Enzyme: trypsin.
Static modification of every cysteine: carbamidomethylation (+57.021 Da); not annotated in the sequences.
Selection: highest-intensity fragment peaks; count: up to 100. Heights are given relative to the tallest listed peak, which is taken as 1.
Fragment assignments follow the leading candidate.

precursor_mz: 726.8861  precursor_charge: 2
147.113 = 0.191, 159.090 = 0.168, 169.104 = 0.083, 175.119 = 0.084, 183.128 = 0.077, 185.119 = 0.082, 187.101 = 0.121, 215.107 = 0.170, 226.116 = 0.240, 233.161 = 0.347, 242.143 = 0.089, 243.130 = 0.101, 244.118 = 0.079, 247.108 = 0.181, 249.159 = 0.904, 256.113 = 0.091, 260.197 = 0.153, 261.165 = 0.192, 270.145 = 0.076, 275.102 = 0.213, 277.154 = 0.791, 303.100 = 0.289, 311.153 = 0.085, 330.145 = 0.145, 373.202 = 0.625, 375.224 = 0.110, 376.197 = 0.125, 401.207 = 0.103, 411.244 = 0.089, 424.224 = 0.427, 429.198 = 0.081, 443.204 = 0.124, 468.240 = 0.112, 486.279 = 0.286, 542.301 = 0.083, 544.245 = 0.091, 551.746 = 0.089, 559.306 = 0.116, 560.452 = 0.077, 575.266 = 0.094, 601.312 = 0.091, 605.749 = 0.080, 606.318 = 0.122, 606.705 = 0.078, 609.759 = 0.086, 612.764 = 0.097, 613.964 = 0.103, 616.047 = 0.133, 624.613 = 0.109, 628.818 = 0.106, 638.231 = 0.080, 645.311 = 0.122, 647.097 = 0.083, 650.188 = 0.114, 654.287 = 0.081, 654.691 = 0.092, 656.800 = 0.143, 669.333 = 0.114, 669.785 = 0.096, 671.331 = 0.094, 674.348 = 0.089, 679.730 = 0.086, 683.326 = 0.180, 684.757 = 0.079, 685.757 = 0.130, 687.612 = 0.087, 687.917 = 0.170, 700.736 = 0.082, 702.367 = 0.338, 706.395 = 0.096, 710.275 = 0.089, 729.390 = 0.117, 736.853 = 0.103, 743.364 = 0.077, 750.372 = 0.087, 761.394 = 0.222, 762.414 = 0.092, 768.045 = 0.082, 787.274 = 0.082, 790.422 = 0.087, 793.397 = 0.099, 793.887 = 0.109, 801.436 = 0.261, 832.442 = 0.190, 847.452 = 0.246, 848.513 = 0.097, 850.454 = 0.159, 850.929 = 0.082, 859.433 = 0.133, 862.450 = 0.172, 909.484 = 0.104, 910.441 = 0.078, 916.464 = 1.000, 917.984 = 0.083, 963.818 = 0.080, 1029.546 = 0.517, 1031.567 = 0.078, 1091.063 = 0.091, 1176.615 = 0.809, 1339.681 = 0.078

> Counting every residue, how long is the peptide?
A total of 12 residues.

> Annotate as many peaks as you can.
916.464 y8, 249.159 a2, 1176.615 y10, 277.154 b2, 1029.546 y9, 424.224 b3, 702.367 y6, 801.436 y7, 147.113 y1, 1339.681 y11

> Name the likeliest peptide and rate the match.
LYFIDVTDLPEK (confidence 0.99)

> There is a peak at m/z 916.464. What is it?
Identity of m/z 916.464: y8 - the last 8 residues (DVTDLPEK), charge 1+.

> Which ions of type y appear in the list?
y1, y6, y7, y8, y9, y10 and y11.

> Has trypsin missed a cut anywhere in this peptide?
Missed sites: 0.

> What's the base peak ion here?
Identity of m/z 916.464: y8 - the last 8 residues (DVTDLPEK), charge 1+.